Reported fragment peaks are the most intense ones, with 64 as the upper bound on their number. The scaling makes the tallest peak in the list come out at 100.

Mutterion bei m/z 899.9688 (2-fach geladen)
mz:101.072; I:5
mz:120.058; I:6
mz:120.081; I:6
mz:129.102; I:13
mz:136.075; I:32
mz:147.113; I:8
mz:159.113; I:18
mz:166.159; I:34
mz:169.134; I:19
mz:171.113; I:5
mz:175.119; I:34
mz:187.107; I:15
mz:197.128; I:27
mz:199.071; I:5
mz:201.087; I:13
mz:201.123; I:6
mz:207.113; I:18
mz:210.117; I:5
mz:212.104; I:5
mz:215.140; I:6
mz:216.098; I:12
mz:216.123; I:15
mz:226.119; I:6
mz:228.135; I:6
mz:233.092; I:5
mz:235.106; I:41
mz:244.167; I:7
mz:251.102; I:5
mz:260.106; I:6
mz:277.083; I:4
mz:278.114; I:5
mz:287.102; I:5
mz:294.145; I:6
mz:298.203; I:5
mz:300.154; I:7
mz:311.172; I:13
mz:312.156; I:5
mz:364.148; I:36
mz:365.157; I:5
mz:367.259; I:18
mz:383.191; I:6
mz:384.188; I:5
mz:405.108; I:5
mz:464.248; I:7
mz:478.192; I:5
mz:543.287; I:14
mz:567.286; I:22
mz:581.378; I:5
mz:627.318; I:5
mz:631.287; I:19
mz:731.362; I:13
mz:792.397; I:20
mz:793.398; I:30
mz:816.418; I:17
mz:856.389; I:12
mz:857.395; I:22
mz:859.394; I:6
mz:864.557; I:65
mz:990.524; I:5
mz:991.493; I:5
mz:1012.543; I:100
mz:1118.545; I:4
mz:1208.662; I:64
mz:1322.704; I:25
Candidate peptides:
* YAEINPVPVATTPAAER (high, 99%)
Precursor mass error: -1.7 ppm
Matched intensity: 41%
Bonds covered: 8 of 16
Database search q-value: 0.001
Species: Phaeodactylum tricornutum
Precursor neutral mass: 1797.923 Da
Order not shown by the fragments: Y1-A2, P6-V7, P8-V9, A10-T12, P13-E16
Fragment ions: 136.075 (imm. Y); 175.119 (y1); 207.113 (a2); 235.106 (b2); 300.154 (int(TTP)); 311.172 (int(NPV)); 364.148 (b3); 543.287 (y5); 816.418 (y8); 1012.543 (y10); 1208.662 (y12); 1322.704 (y13)

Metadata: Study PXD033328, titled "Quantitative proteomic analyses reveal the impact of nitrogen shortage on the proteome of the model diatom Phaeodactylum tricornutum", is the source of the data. Sample source (organism): Phaeodactylum tricornutum. Recorded for this sample: strain: Pt1 CCMP2561; material: cells; time: 7 days. Cleavage enzyme: trypsin. Fragmentation: HCD; instrument: Q Exactive HF.